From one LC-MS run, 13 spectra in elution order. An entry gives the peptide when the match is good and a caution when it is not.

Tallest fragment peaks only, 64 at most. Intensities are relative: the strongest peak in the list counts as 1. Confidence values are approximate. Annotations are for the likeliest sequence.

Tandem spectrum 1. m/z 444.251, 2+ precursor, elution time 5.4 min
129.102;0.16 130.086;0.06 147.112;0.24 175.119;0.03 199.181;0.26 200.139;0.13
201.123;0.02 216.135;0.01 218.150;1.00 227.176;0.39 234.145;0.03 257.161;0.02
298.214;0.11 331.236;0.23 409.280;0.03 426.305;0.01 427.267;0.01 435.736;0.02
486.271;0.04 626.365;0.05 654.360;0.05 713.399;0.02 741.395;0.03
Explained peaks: 147.11 [y1 +K]; 234.15 [y2 +S]; 486.27 [b4]; 654.36 [b6 +PA]; 741.40 [b7 +S]; 129.10 [y1-H2O]; 130.09 [y1-NH3]; 216.14 [y2-H2O]; 626.37 [a6]; 713.40 [a7]; 435.74 [parent-NH3 2+]
Proposed peptide: RVETPASK, probability 0.90
Measured neutral mass: 886.487 Da; Residues the ladder does not order: R1-T4, P5-A6

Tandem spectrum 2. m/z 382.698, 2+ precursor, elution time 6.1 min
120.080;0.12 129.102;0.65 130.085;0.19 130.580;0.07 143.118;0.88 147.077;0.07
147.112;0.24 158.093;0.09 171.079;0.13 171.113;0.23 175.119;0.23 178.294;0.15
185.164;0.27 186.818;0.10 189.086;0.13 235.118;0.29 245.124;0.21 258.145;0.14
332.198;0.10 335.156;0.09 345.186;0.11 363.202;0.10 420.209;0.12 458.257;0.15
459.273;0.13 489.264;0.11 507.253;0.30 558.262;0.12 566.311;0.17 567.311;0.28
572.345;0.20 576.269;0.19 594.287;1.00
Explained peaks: 175.12 [y1 +R]; 363.20 [y3 +TS]; 507.25 [y5 +GS]; 594.29 [y6 +S]; 171.11 [b2 +GL]; 258.15 [b3 +S]; 158.09 [y1-NH3]; 245.12 [y2-NH3]; 345.19 [y3-H2O]; 576.27 [y6-H2O]; 143.12 [a2]; 189.09 [internal ST]
Proposed peptide: GLSGSTSR, probability 0.90
Measured neutral mass: 763.381 Da; Residues the ladder does not order: G1-L2, G4-S5, T6-S7

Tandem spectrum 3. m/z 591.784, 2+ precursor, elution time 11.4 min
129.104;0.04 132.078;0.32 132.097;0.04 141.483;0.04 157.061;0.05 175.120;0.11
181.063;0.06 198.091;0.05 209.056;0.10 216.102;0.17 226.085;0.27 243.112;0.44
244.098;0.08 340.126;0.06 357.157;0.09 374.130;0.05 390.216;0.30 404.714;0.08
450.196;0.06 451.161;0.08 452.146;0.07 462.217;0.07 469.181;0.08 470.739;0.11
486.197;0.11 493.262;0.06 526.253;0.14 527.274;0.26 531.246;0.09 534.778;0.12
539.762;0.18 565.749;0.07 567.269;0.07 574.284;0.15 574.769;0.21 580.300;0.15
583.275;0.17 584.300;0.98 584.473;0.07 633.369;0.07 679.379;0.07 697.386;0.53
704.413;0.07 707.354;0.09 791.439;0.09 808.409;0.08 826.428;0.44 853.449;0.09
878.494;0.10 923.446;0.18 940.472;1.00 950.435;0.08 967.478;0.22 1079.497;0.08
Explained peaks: 175.12 [y1 +R]; 390.22 [y3 +SQ]; 527.27 [y4 +H]; 584.30 [y5 +G]; 697.39 [y6 +L]; 826.43 [y7 +E]; 940.47 [y8 +N]; 470.74 [y8 2+]; 534.78 [y9 2+ +Q]; 243.11 [b2 +NQ]; 357.16 [b3 +N]; 486.20 [b4 +E]; 567.27 [y5-NH3]; 679.38 [y6-H2O]; 808.41 [y7-H2O]; 404.71 [y7-H2O 2+]; 923.45 [y8-NH3]; 526.25 [y9-NH3 2+]; 226.09 [b2-NH3]; 340.13 [b3-NH3]; 469.18 [b4-NH3]; 583.28 [parent-NH3 2+]; 198.09 [internal SQ-H2O]; 216.10 [internal SQ]; 244.10 [internal NE]
Proposed peptide: NQNELGHSQR, probability 0.99
Measured neutral mass: 1181.553 Da; Residues the ladder does not order: S8-Q9

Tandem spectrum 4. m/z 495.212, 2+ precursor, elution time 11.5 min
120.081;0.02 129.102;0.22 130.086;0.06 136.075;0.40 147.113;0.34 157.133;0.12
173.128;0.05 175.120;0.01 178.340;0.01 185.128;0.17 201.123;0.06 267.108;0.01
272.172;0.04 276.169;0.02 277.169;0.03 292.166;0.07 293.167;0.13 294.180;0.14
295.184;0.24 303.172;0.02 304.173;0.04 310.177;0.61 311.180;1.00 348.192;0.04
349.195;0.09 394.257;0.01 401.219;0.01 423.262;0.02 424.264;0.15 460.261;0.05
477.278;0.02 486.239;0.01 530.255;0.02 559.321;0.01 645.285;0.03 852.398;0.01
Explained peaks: 175.12 [y1 +R]; 272.17 [y2 +P]; 401.22 [y3 +E]; 530.26 [y4 +E]; 645.29 [y5 +D]
Proposed peptide: ESQDEEPR, probability 0.90
Measured neutral mass: 988.409 Da; Residues the ladder does not order: E1-Q3

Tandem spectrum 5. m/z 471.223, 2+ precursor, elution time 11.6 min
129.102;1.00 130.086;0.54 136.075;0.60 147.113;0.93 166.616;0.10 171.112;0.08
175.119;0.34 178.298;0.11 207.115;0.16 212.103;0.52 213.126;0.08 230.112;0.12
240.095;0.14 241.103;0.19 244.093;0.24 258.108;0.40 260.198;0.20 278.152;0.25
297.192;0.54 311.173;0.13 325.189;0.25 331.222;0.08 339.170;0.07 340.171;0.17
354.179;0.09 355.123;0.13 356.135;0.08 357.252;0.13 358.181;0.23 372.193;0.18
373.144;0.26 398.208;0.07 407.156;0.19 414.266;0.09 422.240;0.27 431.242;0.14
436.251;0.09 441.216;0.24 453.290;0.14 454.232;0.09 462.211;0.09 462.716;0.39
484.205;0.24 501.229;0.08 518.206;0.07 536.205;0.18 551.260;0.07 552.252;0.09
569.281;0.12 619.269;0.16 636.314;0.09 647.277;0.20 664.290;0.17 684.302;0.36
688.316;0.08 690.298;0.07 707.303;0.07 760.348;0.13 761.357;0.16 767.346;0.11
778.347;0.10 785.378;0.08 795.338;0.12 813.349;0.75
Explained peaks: 147.11 [y1 +K]; 278.15 [y2 +M]; 441.22 [y3 +Y]; 569.28 [y4 +Q]; 684.30 [y5 +D]; 813.35 [y6 +E]; 501.23 [b4]; 664.29 [b5 +Y]; 795.34 [b6 +M]; 129.10 [y1-H2O]; 130.09 [y1-NH3]; 551.26 [y4-H2O]; 552.25 [y4-NH3]; 484.21 [b4-NH3]; 647.28 [b5-NH3]; 462.21 [parent-H2O 2+]; 462.72 [parent-NH3 2+]; 407.16 [internal DQY]; 136.08 [Y immonium]
Proposed peptide: KEDQYMK, probability 0.99
Measured neutral mass: 940.431 Da; Residues the ladder does not order: none

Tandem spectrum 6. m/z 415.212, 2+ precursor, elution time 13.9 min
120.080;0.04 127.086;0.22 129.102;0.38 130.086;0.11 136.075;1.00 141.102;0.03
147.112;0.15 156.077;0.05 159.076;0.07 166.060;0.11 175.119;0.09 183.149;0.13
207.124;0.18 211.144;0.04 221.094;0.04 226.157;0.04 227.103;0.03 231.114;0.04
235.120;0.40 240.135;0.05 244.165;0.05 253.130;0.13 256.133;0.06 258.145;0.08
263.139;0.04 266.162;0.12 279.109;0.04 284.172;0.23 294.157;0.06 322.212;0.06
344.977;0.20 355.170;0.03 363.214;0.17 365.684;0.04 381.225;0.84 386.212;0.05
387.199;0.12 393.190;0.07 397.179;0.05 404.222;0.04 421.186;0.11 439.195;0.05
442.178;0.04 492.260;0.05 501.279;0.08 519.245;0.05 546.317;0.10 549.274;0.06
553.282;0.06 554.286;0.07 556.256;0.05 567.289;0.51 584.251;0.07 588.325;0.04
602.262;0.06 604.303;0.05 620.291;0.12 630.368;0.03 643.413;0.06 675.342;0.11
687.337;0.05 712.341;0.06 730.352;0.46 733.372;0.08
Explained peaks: 147.11 [y1 +K]; 284.17 [y2 +H]; 381.23 [y3 +P]; 567.29 [y5 +GE]; 730.35 [y6 +Y]; 365.68 [y6 2+]; 263.14 [b2 +VY]; 129.10 [y1-H2O]; 130.09 [y1-NH3]; 266.16 [y2-H2O]; 363.21 [y3-H2O]; 492.26 [y4-H2O]; 549.27 [y5-H2O]; 712.34 [y6-H2O]; 207.12 [internal PH-CO]; 221.09 [internal YG]; 227.10 [internal EP]; 235.12 [internal PH]; 421.19 [internal GEPH]; 136.08 [Y immonium]
Proposed peptide: VYGEPHK, probability 0.90
Measured neutral mass: 828.409 Da; Residues the ladder does not order: G3-E4

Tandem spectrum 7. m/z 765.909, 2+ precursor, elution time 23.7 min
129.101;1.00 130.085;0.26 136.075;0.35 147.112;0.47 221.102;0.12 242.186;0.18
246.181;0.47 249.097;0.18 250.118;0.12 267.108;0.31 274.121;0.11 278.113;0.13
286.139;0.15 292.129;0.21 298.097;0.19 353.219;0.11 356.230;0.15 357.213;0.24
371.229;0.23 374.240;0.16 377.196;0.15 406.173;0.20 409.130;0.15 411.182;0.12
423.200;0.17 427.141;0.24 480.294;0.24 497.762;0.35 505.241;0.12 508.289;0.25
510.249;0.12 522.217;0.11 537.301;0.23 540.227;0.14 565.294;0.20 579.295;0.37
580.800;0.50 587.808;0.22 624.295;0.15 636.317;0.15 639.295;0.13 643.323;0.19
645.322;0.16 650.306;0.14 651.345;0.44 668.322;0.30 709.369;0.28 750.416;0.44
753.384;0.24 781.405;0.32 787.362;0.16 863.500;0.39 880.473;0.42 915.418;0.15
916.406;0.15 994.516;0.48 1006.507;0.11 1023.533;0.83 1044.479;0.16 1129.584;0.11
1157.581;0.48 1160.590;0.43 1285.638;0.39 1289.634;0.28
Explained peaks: 147.11 [y1 +K]; 246.18 [y2 +V]; 374.24 [y3 +Q]; 537.30 [y4 +Y]; 651.35 [y5 +N]; 750.42 [y6 +V]; 863.50 [y7 +I]; 1023.53 [y8 +C(+57.02)]; 1160.59 [y9 +H]; 580.80 [y9 2+]; 1289.63 [y10 +E]; 645.32 [y10 2+]; 709.37 [y11 2+ +K]; 242.19 [b2 +LK]; 371.23 [b3 +E]; 508.29 [b4 +H]; 668.32 [b5 +C(+57.02)]; 781.41 [b6 +I]; 880.47 [b7 +V]; 994.52 [b8 +N]; 497.76 [b8 2+]; 1157.58 [b9 +Y]; 579.30 [b9 2+]; 1285.64 [b10 +Q]; 643.32 [b10 2+]; 129.10 [y1-H2O]; 130.09 [y1-NH3]; 356.23 [y3-H2O]; 357.21 [y3-NH3]; 1006.51 [y8-NH3]; 636.32 [y10-H2O 2+]; 353.22 [b3-H2O]; 650.31 [b5-H2O]; 480.29 [a4]; 1129.58 [a9]; 249.10 [internal EH-H2O]; 250.12 [internal NY-CO]; 267.11 [internal EH]; 274.12 [internal C(+57.02)I]; 278.11 [internal NY]; 292.13 [internal YQ]; 298.10 [internal HC(+57.02)]; 406.17 [internal NYQ]; 409.13 [internal EHC(+57.02)-H2O]; 411.18 [internal HC(+57.02)I]; 427.14 [internal EHC(+57.02)]; 505.24 [internal VNYQ]; 510.25 [internal HC(+57.02)IV]; 540.23 [internal EHC(+57.02)I]; 136.08 [Y immonium]
Proposed peptide: LKEHC(+57.02)IVNYQVK, probability 0.99
Measured neutral mass: 1529.803 Da; Residues the ladder does not order: none

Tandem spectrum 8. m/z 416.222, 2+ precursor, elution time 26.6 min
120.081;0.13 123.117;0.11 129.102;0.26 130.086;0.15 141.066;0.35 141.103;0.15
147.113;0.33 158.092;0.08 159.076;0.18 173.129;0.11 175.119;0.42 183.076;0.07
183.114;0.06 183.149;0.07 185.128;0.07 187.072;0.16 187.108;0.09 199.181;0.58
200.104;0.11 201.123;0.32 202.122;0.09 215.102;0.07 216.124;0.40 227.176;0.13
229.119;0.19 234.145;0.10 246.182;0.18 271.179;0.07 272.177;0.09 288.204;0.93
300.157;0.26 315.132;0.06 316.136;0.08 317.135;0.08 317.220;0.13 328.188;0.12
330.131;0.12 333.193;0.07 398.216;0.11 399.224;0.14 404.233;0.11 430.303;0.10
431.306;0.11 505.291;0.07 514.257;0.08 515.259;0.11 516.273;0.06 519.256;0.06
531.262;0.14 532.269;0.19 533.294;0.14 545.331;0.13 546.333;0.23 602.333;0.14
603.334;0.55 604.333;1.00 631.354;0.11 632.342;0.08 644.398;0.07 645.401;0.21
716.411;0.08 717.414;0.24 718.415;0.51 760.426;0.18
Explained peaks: 147.11 [y1 +K]; 333.19 [y2 +W]; 404.23 [y3 +A]; 519.26 [y4 +D]; 632.34 [y5 +I]; 200.10 [b2 +AQ]; 129.10 [y1-H2O]; 130.09 [y1-NH3]; 183.08 [b2-NH3]
Proposed peptide: AQIDAWK, probability 0.90
Measured neutral mass: 830.429 Da; Residues the ladder does not order: A1-Q2

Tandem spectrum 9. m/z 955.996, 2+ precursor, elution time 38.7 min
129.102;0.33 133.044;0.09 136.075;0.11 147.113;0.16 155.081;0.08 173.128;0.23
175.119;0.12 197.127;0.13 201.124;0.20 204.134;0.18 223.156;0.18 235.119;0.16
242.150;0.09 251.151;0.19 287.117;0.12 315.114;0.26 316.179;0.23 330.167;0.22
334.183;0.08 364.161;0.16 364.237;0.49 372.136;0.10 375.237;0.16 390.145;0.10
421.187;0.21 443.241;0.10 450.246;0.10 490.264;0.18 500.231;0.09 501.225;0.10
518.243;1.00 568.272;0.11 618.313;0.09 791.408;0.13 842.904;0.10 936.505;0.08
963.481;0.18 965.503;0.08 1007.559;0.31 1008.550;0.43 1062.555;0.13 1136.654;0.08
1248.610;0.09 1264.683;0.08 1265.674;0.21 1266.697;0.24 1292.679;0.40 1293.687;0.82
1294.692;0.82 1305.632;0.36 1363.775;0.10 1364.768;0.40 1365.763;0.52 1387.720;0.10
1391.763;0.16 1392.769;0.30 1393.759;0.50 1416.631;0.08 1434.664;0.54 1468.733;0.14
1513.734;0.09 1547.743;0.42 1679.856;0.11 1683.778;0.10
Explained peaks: 175.12 [y1 +R]; 375.24 [y3 +SI]; 490.26 [y4 +D]; 963.48 [y9]; 1062.56 [y10 +V]; 1248.61 [y12 +GE]; 1305.63 [y13 +G]; 1434.66 [y14 +E]; 1547.74 [y15 +I]; 842.90 [y16 2+ +H]; 364.24 [b3 +ILH]
Proposed peptide: ILHIEGGEVSGTIDDSIR, probability 0.99
Measured neutral mass: 1909.977 Da; Residues the ladder does not order: G7-E8, S10-D14, S16-I17

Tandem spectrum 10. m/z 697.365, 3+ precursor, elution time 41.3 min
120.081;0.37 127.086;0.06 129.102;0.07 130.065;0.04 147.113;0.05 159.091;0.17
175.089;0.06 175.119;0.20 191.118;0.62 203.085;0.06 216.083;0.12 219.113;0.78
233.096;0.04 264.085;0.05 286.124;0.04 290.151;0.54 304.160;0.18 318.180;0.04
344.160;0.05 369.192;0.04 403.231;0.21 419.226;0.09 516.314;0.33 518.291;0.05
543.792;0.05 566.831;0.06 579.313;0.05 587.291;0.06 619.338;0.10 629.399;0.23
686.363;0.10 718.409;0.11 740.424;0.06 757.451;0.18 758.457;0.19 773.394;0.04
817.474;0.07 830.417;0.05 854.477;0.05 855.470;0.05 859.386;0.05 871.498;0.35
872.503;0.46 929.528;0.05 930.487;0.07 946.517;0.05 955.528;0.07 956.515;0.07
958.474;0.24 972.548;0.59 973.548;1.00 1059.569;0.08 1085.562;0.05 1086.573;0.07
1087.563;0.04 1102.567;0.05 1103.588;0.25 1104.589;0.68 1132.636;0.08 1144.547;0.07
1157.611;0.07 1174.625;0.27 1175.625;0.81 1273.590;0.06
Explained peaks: 147.11 [y1 +K]; 318.18 [y3 +NG]; 419.23 [y4 +T]; 518.29 [y5 +V]; 619.34 [y6 +T]; 718.41 [y7 +V]; 817.47 [y8 +V]; 946.52 [y9 +E]; 369.19 [b3 +RPD]; 587.29 [b5 +FA]; 686.36 [b6 +V]; 773.39 [b7 +S]; 830.42 [b8 +G]; 958.47 [b9 +Q]; 1144.55 [b10 +W]; 1273.59 [b11 +E]; 129.10 [y1-H2O]; 120.08 [F immonium]; 159.09 [W immonium]
Proposed peptide: RPDFAVSGQWEVVTVTNGK, probability 0.90
Measured neutral mass: 2089.073 Da; Residues the ladder does not order: R1-D3, F4-A5, N17-G18
Probable co-eluting peptide: AFAMTNQILVER/2 at m/z 696.87, with 175.12 [y1]; 219.11 [b2]; 290.15 [b3]; 304.16 [y2]; 403.23 [y3]; 516.31 [y4]; 629.40 [y5]; 757.45 [y6]; 871.50 [y7]; 972.55 [y8]; 1103.59 [y9]; 1174.63 [y10]

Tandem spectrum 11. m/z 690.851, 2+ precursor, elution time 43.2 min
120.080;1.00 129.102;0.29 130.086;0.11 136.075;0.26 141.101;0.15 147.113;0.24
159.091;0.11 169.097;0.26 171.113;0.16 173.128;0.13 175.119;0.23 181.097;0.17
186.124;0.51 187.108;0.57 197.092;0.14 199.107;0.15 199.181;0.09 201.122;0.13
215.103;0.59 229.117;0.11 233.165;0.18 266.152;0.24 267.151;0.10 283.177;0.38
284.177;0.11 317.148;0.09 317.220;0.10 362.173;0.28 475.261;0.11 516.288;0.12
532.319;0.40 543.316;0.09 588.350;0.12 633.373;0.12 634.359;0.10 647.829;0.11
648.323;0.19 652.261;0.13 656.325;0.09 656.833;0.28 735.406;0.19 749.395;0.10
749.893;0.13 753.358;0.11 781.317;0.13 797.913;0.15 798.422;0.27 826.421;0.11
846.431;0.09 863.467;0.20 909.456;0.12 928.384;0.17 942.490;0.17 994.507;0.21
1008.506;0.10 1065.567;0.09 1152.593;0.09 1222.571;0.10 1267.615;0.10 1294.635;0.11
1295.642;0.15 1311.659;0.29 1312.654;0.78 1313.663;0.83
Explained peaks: 175.12 [y1 +R]; 475.26 [y4 +TAQ]; 588.35 [y5 +L]; 735.41 [y6 +F]; 863.47 [y7 +Q]; 994.51 [y8 +M]; 1065.57 [y9 +A]; 1152.59 [y10 +S]; 1267.62 [y11 +D]; 229.12 [b2 +LD]; 846.43 [y7-NH3]; 201.12 [a2]; 120.08 [F immonium]
Proposed peptide: LDSAMQFLTAQR, probability 0.99
Measured neutral mass: 1379.687 Da; Residues the ladder does not order: T9-Q11

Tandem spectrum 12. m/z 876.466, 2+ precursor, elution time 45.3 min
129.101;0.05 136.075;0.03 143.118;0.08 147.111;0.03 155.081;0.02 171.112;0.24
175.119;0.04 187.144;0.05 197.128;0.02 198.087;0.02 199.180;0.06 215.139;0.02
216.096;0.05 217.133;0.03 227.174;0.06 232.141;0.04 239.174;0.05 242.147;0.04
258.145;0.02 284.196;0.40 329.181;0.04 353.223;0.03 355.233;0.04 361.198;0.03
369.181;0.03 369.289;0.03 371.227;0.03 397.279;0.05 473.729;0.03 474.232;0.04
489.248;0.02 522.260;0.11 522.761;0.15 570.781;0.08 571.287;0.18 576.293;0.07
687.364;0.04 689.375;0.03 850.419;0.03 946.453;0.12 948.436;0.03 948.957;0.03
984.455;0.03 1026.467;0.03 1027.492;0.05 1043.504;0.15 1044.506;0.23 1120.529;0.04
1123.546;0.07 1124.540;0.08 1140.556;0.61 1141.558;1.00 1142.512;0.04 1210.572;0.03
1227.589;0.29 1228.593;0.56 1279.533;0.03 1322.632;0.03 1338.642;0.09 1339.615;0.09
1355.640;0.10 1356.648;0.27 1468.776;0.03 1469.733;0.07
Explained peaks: 175.12 [y1 +R]; 361.20 [y2 +W]; 489.25 [y3 +Q]; 576.29 [y4 +S]; 689.38 [y5 +I]; 946.45 [y7 +PC(+57.02)]; 473.73 [y7 2+]; 1043.50 [y8 +P]; 522.26 [y8 2+]; 1140.56 [y9 +P]; 570.78 [y9 2+]; 1227.59 [y10 +S]; 1355.64 [y11 +Q]; 171.11 [b2 +AV]; 284.20 [b3 +L]; 397.28 [b4 +L]; 1026.47 [y8-NH3]; 1123.55 [y9-NH3]; 1210.57 [y10-NH3]; 143.12 [a2]; 198.09 [internal QS-H2O]; 199.18 [internal LL-CO]; 216.10 [internal QS]; 227.17 [internal LL]; 242.15 [internal LQ]; 329.18 [internal LQS]; 355.23 [internal LLQ]; 522.76 [y8 2+ M+1]; 1124.54 [y9-NH3 M+1]
Proposed peptide: AVLLQSPPPC(+57.02)ISQWR, probability 0.99
Measured neutral mass: 1750.917 Da; Residues the ladder does not order: A1-V2, P9-C10

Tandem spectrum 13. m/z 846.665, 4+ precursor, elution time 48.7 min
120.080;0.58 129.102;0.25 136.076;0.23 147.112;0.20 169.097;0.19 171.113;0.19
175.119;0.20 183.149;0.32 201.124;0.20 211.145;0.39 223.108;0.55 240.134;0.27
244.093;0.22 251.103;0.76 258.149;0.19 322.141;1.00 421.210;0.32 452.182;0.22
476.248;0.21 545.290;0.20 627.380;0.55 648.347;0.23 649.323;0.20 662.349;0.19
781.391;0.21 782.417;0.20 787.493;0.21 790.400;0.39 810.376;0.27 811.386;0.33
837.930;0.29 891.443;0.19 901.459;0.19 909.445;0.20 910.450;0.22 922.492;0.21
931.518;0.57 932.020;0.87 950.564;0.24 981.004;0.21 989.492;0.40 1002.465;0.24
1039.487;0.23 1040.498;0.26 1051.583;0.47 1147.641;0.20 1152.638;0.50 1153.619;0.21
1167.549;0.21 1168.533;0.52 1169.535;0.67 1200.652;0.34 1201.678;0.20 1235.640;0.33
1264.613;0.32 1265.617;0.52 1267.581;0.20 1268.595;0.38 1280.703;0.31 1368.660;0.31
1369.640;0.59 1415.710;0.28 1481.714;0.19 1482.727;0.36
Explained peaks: 147.11 [y1 +K]; 476.25 [y5]; 891.44 [y9]; 1415.71 [y14]; 989.49 [y20 2+]; 1002.47 [b10]; 129.10 [y1-H2O]; 258.15 [y2-NH3]; 981.00 [y20-NH3 2+]; 1368.66 [y28-H2O 2+]; 120.08 [F immonium]
Proposed peptide: VLDAC(+57.02)ALGSDVASFPAGVHTPIGEQGMNLSGGQK, probability 0.60
Measured neutral mass: 3382.631 Da

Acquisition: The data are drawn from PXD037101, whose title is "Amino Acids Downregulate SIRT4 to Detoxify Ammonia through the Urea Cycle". Biological source: Mus musculus. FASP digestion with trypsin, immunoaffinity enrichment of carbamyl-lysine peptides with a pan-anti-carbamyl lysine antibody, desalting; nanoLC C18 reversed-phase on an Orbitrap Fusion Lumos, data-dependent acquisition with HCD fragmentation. enzyme=trypsin. Instrument: Orbitrap Fusion Lumos (fragmentation by HCD).